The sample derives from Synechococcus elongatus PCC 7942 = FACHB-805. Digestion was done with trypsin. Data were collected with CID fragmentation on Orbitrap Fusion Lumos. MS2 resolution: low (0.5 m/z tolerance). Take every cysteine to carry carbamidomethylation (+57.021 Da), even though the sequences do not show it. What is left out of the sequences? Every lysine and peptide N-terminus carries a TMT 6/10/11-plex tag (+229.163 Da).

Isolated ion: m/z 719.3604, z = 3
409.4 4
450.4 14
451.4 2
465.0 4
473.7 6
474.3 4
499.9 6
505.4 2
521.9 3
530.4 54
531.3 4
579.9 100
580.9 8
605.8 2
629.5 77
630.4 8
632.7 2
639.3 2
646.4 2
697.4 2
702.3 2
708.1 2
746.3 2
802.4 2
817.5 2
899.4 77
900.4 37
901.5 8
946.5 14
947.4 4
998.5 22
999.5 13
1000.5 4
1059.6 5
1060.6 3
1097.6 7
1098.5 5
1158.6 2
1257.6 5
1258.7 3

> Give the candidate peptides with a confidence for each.
SNSNNAEIVVPYDMFAR (99%)

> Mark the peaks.
ion	m/z
y7(2+)	450.4
y8(2+)	499.9
b8(2+)	530.4
b9(2+)	579.9
b10(2+)	629.5
y5	639.3
y6	802.4
b6	817.5
y7	899.4
y7 isotope	900.4
b7	946.5
b7 isotope	947.4
y8	998.5
y8 isotope	999.5
b8	1059.6
b8 isotope	1060.6
y9	1097.6
y9 isotope	1098.5
b9	1158.6
b10	1257.6
b10 isotope	1258.7

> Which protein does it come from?
Uncharacterized protein (Synpcc7942_2483, Q31KA6), residues 449 to 465 (not unique: other genes encoding it, 2).